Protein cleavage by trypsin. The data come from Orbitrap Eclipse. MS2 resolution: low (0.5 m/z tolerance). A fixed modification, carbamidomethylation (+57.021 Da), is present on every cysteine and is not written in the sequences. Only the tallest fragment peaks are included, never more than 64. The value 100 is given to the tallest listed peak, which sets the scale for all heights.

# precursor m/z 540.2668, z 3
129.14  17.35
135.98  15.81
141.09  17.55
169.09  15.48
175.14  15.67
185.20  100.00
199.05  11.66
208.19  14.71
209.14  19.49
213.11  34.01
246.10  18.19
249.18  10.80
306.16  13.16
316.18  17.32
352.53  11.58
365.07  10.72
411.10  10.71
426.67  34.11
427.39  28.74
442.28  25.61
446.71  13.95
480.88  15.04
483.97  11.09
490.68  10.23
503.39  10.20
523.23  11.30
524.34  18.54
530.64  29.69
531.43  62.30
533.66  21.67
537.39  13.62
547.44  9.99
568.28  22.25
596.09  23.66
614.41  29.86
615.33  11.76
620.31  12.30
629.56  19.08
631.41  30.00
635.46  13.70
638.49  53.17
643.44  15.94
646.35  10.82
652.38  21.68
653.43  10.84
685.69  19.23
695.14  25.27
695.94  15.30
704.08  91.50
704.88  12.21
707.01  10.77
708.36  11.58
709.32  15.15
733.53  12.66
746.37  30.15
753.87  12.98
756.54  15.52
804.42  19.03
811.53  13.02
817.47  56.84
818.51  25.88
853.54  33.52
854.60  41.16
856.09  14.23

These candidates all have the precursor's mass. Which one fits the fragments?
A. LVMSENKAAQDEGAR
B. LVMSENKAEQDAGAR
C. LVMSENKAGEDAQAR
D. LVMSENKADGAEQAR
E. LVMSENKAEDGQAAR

D fits best. Ion types: b and y; matched: 9 for A, 8 for B, 8 for C, 12 for D and 8 for E.

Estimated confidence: 99%
Fragment matches: y1 at 175.14, y2 at 246.10, y4 at 503.39, y6 at 631.41, y7 at 746.37, y8 at 817.47, y10++ at 530.64, y12++ at 638.49, y13++ at 704.08, b2 at 213.11, b10++ at 523.23, a2 at 185.20, b12-H2O++ or y6-NH3 at 614.41, y8 M+1 at 818.51